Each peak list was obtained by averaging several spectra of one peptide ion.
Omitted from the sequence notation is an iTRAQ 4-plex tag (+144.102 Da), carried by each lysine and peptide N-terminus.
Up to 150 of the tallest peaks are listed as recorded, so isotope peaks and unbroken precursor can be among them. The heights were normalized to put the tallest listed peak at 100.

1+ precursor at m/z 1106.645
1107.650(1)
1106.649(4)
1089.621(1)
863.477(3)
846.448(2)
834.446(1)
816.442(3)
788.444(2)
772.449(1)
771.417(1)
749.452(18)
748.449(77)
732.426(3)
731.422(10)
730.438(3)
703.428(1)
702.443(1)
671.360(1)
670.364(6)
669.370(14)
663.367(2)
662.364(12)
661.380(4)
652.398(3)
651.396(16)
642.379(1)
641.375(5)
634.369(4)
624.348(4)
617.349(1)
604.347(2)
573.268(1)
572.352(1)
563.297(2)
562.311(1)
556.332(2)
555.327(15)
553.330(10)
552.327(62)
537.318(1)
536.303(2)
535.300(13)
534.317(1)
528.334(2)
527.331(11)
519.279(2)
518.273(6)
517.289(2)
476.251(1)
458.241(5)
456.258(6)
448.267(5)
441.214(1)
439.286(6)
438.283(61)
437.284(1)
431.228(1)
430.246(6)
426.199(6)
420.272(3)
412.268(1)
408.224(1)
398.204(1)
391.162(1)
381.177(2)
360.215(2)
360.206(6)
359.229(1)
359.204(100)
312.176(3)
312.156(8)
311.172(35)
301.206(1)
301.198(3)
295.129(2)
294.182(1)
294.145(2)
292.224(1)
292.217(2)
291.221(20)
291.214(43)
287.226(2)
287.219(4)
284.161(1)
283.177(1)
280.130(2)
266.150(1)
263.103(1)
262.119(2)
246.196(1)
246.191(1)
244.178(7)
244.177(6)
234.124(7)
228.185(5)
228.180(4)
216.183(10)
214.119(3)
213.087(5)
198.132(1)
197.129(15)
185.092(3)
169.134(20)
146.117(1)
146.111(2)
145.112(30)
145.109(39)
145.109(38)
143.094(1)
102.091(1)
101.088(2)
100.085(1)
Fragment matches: 291.214 y(1); 438.283 y(2); 552.327 y(3); 651.396 y(4); 748.449 y(5); 863.477 y(6); 244.178 b(1); 359.204 b(2); 456.258 b(3); 555.327 b(4); 669.370 b(5); 816.442 b(6); 420.272 y(2)-H2O; 534.317 y(3)-H2O; 634.369 y(4)-NH3; 731.422 y(5)-NH3; 846.448 y(6)-NH3; 537.318 b(4)-H2O; 216.183 a(1); 527.331 a(4); 641.375 a(5); 788.444 a(6); 1089.621 precursor-NH3; 1106.649 precursor; 169.134 PV-CO internal; 185.092 DP-CO internal; 197.129 PV internal; 213.087 DP internal; 214.119 VN internal; 234.124 NF-CO internal; 262.119 NF internal; 311.172 PVN internal; 312.156 DPV internal; 426.199 DPVN internal; 458.241 PVNF internal; 145.109 intact tag; 146.111 intact tag isotope; 198.132 PV internal isotope; 292.217 y(1) isotope; 312.176 PVN internal isotope; 360.206 b(2) isotope; 439.286 y(2) isotope; 528.334 a(4) isotope; 553.330 y(3) isotope; 556.332 b(4) isotope; 642.379 a(5) isotope; 652.398 y(4) isotope; 670.364 b(5) isotope; 671.360 b(5) 2nd isotope; 732.426 y(5)-NH3 isotope; 749.452 y(5) isotope; 1107.650 precursor isotope
Best candidate: VDPVNFK
Match probability: 99%
Residues the ladder does not order: none

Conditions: The analysed material came from Plasmodium falciparum. Peptide fragmentation: HCD.